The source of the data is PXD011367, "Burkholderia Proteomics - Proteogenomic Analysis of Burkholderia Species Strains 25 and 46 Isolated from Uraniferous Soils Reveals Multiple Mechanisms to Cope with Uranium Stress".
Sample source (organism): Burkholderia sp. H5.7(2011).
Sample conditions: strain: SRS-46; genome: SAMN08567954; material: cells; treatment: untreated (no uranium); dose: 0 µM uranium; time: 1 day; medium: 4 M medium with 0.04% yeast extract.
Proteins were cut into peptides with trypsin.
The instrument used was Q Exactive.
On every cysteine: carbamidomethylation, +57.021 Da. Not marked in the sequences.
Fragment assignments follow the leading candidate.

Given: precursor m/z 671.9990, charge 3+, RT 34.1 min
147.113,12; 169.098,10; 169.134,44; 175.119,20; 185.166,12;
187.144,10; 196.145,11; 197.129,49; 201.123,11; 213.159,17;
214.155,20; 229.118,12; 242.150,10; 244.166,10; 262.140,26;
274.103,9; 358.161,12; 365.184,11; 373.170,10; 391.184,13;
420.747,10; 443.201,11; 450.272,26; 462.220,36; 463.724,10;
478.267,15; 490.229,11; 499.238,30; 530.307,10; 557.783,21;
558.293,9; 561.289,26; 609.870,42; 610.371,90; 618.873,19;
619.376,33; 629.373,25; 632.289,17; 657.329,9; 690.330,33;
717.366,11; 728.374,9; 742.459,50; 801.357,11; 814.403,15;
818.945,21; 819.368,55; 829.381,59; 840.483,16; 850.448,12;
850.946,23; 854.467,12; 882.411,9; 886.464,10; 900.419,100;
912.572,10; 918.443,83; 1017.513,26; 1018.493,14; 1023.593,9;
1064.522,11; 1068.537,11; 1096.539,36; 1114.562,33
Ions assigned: 147.11: y1 +K, 262.14: y2 +D, 391.18: y3 +E, 462.22: y4 +A, 561.29: y5 +V, 690.33: y6 +E, 819.37: y7 +E, 918.44: y8 +V, 1017.51: y9 +V, 1114.56: y10 +P, 557.78: y10^2, 814.40: y15^2, 274.10: b3 +GDT, 829.38: b8, 900.42: b9 +A, 499.24: b10^2 +P, 1096.54: b11 +V, 373.17: y3-H2O, 801.36: y7-H2O, 882.41: b9-H2O, 490.23: b10-H2O^2, 1068.54: a11, 169.10: internal AP, 169.13: internal PV-CO, 197.13: internal PV, 201.12: internal VE-CO, 229.12: internal VE, 358.16: internal VEE, 443.20: internal GRND
Putative peptide: GDTLGRNDAPVVEEVAEDK
Match confidence: 0.99
Modified residues: none | Formula: C83H136N24O34 | Mass error: +5.0 ppm | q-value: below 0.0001 | Observed mass: 2012.975 Da | Residues the ladder does not order: G1-T3, G5-D8